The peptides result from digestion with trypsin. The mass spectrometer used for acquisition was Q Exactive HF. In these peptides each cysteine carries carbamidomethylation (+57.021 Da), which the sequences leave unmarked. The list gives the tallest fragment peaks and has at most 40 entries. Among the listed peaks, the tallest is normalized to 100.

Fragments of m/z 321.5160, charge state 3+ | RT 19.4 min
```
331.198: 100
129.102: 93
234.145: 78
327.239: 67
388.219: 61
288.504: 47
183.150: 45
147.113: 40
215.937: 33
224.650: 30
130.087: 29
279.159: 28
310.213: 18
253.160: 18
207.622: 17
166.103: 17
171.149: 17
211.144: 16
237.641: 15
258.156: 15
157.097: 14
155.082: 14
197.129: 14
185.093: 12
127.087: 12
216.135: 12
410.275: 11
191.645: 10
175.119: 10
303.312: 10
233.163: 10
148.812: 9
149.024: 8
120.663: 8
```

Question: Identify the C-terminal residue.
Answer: That is lysine (K).

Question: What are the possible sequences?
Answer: KVVM[+15.9949]TGPSK (prob. 99%)

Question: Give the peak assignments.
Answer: y3 331.198, y1-H2O 129.102, y2 234.145, b3 327.239, y4 388.219, y1 147.113, y1-NH3 130.087, b5-H2O²⁺ 279.159, b3-NH3 310.213, y3²⁺ 166.103, b2-NH3 211.144, b4²⁺ 237.641, y3-H2O²⁺ 157.097, GP internal 155.082, PS internal 185.093, GP-CO internal 127.087, y2-H2O 216.135, b4-CH4SO 410.275